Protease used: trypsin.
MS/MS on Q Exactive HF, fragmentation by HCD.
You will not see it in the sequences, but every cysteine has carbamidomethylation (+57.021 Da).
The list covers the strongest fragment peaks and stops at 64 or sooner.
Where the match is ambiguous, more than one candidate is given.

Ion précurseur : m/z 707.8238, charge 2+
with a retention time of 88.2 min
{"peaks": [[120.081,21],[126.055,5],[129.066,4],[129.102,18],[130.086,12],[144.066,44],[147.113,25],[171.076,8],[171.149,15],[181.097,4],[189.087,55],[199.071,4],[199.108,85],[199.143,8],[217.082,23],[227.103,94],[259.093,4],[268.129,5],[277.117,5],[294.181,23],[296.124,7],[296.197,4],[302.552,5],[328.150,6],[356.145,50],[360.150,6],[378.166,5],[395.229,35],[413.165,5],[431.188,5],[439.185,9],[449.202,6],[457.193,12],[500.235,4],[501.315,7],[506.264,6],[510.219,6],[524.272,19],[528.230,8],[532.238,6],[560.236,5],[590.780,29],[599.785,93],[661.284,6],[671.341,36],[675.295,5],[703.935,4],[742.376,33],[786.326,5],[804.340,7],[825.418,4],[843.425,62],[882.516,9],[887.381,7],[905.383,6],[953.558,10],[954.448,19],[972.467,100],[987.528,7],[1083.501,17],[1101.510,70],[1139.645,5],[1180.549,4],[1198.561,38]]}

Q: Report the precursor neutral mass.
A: Applying (m/z − 1.00728) × 2 yields 1413.633 Da.

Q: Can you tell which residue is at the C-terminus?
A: K, lysine.

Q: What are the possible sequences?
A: {"DTPEETAFETFK": 0.99}

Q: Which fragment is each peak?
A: 120.081 imm. F; 129.102 y1-H2O+; 130.086 y1-NH3+; 147.113 y1+; 181.097 internal TP-H2O; 189.087 a2+; 199.071 b2-H2O+; 199.108 internal TP; 217.082 b2+; 227.103 internal PE; 259.093 internal EE; 277.117 internal FE; 294.181 y2+; 296.124 b3-H2O+; 328.150 internal TPE; 356.145 internal PEE; 378.166 internal FET; 395.229 y3+; 449.202 internal ETAF; 457.193 internal TPEE; 506.264 y4-H2O+; 524.272 y4+; 528.230 internal PEETA; 590.780 y10-H2O++; 599.785 y10++; 671.341 y5+; 675.295 internal PEETAF; 742.376 y6+; 825.418 y7-H2O+; 843.425 y7+; 954.448 y8-H2O+; 972.467 y8+; 1083.501 y9-H2O+; 1101.510 y9+; 1180.549 y10-H2O+; 1198.561 y10+